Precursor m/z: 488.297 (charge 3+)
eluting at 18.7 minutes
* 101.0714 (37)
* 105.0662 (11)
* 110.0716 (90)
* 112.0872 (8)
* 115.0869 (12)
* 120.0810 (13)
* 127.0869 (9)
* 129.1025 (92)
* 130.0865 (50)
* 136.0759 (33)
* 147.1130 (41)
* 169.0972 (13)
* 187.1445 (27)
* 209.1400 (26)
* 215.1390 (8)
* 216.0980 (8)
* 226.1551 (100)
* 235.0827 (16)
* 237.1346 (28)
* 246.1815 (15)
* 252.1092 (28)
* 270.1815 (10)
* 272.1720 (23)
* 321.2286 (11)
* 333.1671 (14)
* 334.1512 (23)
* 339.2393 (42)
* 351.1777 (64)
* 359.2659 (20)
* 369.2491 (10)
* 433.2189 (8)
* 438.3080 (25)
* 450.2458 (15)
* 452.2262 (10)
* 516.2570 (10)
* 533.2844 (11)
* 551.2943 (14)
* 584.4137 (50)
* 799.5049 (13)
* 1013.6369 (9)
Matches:
* VNHVTLSQPKIVK, confident
Mods: none; Monoisotopic mass: 1461.8667 Da; Matched intensity: 83%; Protein match: Beta-2-microglobulin (B2M, P61769); Protein positions: 102-114; Taxon: Homo sapiens; Observed mass: 1461.869 Da; Stretches of unproven order: V1-H3, S7-Q8, P9-K10
Peak labels: 147.11 -> y1, 246.18 -> y2, 359.27 -> y3, 584.41 -> y5, 799.50 -> y7, 1013.64 -> y9, 351.18 -> b3, 450.25 -> b4, 551.29 -> b5, 129.10 -> y1-18, 130.09 -> y1-17, 333.17 -> b3-18, 334.15 -> b3-17, 433.22 -> b4-17, 533.28 -> b5-18, 187.14 -> int TL-28, 209.14 -> int HV-28, 215.14 -> int TL, 216.10 -> int SQ, 226.16 -> int PK, 237.13 -> int HV, 252.11 -> int NH, 339.24 -> int PKI, 438.31 -> int PKIV, 452.23 -> int NHVT, 101.07 -> immonium Q, 110.07 -> immonium H

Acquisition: The sample analysed here came from Homo sapiens. Experimental condition: strain: EBV-transformed B-lymphoblastoid cell line; material: cells; medium: RPMI with 10% fetal calf serum; extract: HLA-DQ bound peptides, anti-DQ affinity purification and acid elution; method: nano-LC C18, Q Exactive data-dependent acquisition, positive mode. Fragment ions were generated by HCD.